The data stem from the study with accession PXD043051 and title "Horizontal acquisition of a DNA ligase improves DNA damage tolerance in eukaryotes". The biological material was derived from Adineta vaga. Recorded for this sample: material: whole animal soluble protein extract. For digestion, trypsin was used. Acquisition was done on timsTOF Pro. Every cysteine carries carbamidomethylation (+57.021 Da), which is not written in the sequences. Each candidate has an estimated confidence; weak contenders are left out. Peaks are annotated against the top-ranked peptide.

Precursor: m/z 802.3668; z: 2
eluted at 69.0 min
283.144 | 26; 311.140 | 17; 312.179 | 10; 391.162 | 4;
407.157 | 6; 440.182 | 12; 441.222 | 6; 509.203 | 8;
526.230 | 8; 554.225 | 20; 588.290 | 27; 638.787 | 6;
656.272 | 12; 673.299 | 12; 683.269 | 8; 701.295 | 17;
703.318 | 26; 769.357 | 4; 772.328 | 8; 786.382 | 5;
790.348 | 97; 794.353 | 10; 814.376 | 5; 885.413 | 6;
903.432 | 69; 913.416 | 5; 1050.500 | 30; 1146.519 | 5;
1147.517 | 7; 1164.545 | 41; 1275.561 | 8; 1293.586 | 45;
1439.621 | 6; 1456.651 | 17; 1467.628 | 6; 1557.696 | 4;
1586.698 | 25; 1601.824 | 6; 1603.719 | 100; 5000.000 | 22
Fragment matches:
ion	m/z
precursor	1603.72
y6	790.35
y7	903.43
y10	1293.59
y9	1164.55
y8	1050.50
y4	588.29
y5	703.32
a2	283.14
b4	554.23
b2	311.14
b5	701.30
y11	1456.65
a5	673.30
b3	440.18
y2	312.18
a4	526.23
y9-NH3	1147.52
y10-NH3++	638.79
y3	441.22
internal-YEN	407.16
y11-NH3	1439.62
b6	814.38
a6	786.38
internal-ENF	391.16
Possible sequences:
* FYENFLSDFEHR, firm
Modifications: none; Molecular formula: C75H98N18O22; Precursor error: +5.4 ppm; Explained intensity: 82%; Bonds covered: 10 of 11; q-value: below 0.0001; Neutral mass: 1602.719 Da